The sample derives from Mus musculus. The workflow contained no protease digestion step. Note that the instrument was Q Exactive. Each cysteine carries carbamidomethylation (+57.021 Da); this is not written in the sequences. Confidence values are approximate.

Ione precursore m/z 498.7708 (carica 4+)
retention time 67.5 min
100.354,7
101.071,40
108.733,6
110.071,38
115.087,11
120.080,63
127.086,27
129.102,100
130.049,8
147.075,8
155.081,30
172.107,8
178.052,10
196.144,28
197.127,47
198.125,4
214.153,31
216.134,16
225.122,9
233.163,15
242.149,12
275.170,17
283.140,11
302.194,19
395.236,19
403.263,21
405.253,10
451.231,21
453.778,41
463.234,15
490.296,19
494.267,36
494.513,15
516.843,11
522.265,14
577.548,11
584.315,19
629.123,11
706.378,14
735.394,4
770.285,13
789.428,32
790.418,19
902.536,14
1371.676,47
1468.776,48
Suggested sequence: QLGPQGPQHFIADLSKKQ
Conf.: 0.99
Alternative assignments: nothing close
Molecular formula: C89H142N26O26 | Monoisotopic mass: 1991.0589 Da | Explained intensity: 58% | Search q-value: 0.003 | Taxon: Mus musculus | Observed mass: 1991.054 Da
Explained peaks:
* 101.071 = a1
* 110.071 = immonium H
* 120.080 = immonium F
* 127.086 = internal GP-CO
* 130.049 = y1-NH3
* 147.075 = y1
* 155.081 = internal GP
* 214.153 = a2
* 216.134 = internal SK
* 225.122 = b2-NH3
* 242.149 = b2
* 275.170 = y2
* 283.140 = internal GPQ
* 302.194 = y5²⁺
* 403.263 = y3
* 463.234 = b9-H2O²⁺
* 490.296 = y4
* 494.267 = precursor-H2O⁴⁺
* 494.513 = precursor-NH3⁴⁺
* 584.315 = y16³⁺
* 706.378 = y12²⁺
* 790.418 = y14-NH3²⁺
* 902.536 = y8
* 1371.676 = b13-H2O
* 1468.776 = y13